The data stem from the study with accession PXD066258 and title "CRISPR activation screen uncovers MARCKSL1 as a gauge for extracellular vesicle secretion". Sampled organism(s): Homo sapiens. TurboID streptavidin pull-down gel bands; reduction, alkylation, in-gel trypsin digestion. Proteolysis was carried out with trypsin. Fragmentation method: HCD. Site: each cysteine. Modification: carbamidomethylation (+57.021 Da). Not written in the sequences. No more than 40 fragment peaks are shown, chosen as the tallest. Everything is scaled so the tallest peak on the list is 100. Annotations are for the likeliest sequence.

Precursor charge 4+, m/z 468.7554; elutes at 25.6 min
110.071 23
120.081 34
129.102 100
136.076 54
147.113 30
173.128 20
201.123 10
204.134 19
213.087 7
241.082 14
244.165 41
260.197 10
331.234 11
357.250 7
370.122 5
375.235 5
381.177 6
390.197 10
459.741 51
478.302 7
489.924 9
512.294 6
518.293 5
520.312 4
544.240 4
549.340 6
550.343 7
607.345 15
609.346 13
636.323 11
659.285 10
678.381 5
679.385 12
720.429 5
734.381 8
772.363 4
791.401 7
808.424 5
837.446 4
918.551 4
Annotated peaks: 110.071 imm(H) | 129.102 y1-H2O | 136.076 imm(Y) | 147.113 y1 | 204.134 y2 | 390.197 y4 | 489.924 y13^3+ | 518.293 y5 | 636.323 y11^2+ | 734.381 y13^2+ | 791.401 y7
Putative peptide: YKLPVHTEISWKADGK - 90%
Precursor error: -0.9 ppm | Backbone bonds with an ion: 7 of 15 | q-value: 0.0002 | Taxon: Homo sapiens | Neutral mass: 1870.992 Da